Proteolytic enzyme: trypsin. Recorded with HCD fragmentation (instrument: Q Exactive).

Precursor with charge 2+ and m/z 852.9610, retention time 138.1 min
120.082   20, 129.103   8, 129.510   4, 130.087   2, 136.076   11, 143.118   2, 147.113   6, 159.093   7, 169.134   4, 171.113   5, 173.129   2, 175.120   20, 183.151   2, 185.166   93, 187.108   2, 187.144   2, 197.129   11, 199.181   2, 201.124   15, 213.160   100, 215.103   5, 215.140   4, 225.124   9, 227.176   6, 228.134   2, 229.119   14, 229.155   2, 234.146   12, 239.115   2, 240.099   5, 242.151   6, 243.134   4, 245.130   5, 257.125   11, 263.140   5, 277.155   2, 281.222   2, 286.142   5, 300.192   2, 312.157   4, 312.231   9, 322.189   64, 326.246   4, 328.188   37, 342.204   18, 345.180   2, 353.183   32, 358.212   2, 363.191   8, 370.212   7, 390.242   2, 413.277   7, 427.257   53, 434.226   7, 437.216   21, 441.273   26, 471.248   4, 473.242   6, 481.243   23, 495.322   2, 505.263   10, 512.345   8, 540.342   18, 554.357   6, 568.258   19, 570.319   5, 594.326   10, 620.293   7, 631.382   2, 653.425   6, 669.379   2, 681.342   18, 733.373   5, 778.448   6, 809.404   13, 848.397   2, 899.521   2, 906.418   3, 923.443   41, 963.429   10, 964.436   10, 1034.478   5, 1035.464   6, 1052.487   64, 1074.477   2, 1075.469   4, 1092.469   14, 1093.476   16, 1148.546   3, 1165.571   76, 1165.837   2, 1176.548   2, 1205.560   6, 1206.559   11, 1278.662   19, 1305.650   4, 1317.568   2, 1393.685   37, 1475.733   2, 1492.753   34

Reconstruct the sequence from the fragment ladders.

Precursor record: m/z 852.9610 | charge 2+ | neutral mass 1703.907 Da.

y series, C-terminal end first, starting from the mass of water plus a proton (19.018):
y1 175.120: +156.102 = R
y2 322.189: +147.069 = F
y3 437.216: +115.027 = D
y4 568.258: +131.042 = M
y5 681.342: +113.084 = L/I
y6 809.404: +128.062 = Q
y7 923.443: +114.039 = N
y8 1052.487: +129.044 = E
y9 1165.571: +113.084 = L/I
y10 1278.662: +113.091 = L/I
y11 1393.685: +115.023 = D
y12 1492.753: +99.068 = V
From the final y ion to the whole peptide (MH+): 212.16 = tentatively L/I + V, order unknown

b ions in order from the N-terminus, measured from a proton (1.007):
b2 213.160: +212.153 = tentatively L/I + V, order unknown
b3 312.231: +99.071 = V
b4 427.257: +115.026 = D
b5 540.342: +113.085 = L/I
b6 653.425: +113.083 = L/I

Putting the steps together: [212.153]VDLLENQLMDFR. This is not a full sequence. Mass does not tell L from I, so L stands for either.

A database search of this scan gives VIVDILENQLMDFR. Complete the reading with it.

The gap of 212.153 is VI, calculated 212.152.
The whole peptide comes to 1703.892 Da, against 1703.907 measured.

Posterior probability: 99%
Peak annotations: F immonium 120.082, y1 175.120, a2 185.166, VD-CO internal 187.108, IL-CO internal 199.181, DI-CO internal 201.124, b2 213.160, VD internal 215.103, LE-CO internal 215.140, LE-H2O internal 225.124, IL internal 227.176, DI internal 229.119, QL internal 242.151, LE internal 243.134, b3 312.231, y2 322.189, IVD internal 328.188, DIL internal 342.204, b4 427.257, y3 437.216, IVDI internal 441.273, DILE internal 471.248, a5 512.345, b5 540.342, y4 568.258, b6 653.425, y5 681.342, y6 809.404, y7-NH3 906.418, y7 923.443, y8-H2O 1034.478, y8-NH3 1035.464, y8 1052.487, y9-NH3 1148.546, y9 1165.571, y10 1278.662, y11 1393.685, y12-NH3 1475.733, y12 1492.753